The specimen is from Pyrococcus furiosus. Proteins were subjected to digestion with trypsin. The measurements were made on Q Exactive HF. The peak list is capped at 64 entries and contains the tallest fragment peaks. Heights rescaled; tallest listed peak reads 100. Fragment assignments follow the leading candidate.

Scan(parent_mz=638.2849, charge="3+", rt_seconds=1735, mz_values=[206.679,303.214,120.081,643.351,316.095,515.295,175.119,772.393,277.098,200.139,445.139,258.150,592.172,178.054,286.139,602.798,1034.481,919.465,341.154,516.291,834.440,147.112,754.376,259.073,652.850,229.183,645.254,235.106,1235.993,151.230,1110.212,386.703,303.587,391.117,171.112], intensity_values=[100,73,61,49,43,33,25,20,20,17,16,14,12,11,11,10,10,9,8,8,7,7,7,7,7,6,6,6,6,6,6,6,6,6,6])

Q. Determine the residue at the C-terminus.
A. R (arginine).

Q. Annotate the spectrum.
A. 120.081 is immonium F | 171.112 is int GL | 175.119 is y_1 | 258.150 is y_4^2 | 286.139 is int GLD | 303.214 is y_2 | 316.095 is b_3-18 | 386.703 is y_7^2 | 445.139 is b_4-18 | 515.295 is y_4 | 592.172 is b_5-18 | 602.798 is y_11^2 | 643.351 is y_6 | 645.254 is b_6-64 | 754.376 is y_7-18 | 772.393 is y_7 | 919.465 is y_8 | 1034.481 is y_9

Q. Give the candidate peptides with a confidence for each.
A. EGM(ox)EM(ox)VGLDFEGAPDKR
ID confidence: very high
Not ruled out: nothing close

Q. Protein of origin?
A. Membrane-bound hydrogenase subunit beta (mbhK, Q8U0Z7), residues 116 to 132.

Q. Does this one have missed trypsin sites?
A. Missed after K16; count 1.